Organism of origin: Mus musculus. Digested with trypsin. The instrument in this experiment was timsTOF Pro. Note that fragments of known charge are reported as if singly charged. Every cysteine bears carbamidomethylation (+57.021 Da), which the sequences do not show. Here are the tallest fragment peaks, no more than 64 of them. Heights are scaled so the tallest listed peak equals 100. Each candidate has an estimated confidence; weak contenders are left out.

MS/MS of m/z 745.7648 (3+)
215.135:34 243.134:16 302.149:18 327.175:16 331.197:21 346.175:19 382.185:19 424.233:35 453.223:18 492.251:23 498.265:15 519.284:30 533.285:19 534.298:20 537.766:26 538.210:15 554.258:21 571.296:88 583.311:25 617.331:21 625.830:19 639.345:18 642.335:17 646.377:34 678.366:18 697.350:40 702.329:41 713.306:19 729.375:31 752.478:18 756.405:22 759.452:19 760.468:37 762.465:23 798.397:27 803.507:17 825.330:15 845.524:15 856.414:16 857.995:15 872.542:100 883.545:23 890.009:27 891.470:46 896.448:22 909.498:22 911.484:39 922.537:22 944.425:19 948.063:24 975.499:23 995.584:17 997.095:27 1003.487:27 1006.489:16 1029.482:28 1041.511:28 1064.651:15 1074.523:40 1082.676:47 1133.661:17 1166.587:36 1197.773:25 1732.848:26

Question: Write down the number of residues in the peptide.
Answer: Residue count: 20.

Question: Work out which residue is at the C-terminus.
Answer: That is lysine (K).

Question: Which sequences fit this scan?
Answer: ELTLMALHMIPLILLTTSPK
Confidence: confident
Other candidates: nothing close

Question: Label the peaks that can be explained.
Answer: 243.13 (b_2) | 331.20 (y_3) | 453.22 (internal MALH) | 533.29 (y_5) | 625.83 (b_11++) | 646.38 (y_6) | 759.45 (y_7) | 872.54 (y_8) | 890.01 (y_16++) | 891.47 (b_8-H2O) | 909.50 (b_8) | 997.10 (y_18++) | 1064.65 (y_10-H2O) | 1082.68 (y_10)

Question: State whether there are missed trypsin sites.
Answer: No site was missed.

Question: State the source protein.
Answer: NADH-ubiquinone oxidoreductase chain 4 (Mtnd4, P03911), residues 433 to 452; the same sequence is also encoded elsewhere (other genes: 1).

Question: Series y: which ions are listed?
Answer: y3, y5, y6, y7, y8, y10, y16 and y18.